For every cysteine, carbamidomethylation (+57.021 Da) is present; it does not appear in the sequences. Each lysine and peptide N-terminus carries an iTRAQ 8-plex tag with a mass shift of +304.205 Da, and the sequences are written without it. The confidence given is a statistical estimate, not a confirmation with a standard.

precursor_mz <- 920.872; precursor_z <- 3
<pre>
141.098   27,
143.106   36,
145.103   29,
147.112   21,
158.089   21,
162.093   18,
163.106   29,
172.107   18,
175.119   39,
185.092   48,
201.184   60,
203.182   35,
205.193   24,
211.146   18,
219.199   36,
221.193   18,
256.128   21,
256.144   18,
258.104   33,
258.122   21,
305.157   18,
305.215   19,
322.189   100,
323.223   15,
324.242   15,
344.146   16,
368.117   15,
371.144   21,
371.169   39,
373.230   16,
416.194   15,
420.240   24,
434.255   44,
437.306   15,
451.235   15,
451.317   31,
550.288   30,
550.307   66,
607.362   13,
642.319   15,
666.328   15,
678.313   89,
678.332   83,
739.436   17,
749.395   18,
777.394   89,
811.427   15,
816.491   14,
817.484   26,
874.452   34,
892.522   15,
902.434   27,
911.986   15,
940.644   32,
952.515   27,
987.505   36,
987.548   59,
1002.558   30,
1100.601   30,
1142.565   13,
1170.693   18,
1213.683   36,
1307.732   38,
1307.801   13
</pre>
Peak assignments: 451.317 -> y1 +K, 940.644 -> y3 +GK, 434.255 -> b1 +E, 678.332 -> b3 +ED, 777.394 -> b4 +V, 874.452 -> b5 +P, 987.548 -> b6 +L, 1100.601 -> b7 +I, 1213.683 -> b8 +I, 749.395 -> a4, 344.146 -> EDV internal, 305.215 -> tag ion
First choice: EEDVPLIIIQHNDGKK, 99%
Mods: only the fixed ones
Theoretical neutral mass: 2759.5950 Da
Explained intensity: 26%
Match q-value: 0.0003
Protein match: Protein disulfide-isomerase (Ahy_A07g033739, A0A445C9Y8)
Residues: 325-340
Observed mass: 2759.594 Da

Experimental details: In terms of species, the sample is from Arachis hypogaea. Conditions of this sample: run type: fraction series; material: shell; extract: high-pH reversed-phase peptide fraction; itraq channels: mixed treatment conditions. The digestion used trypsin. Spectra from TripleTOF 5600.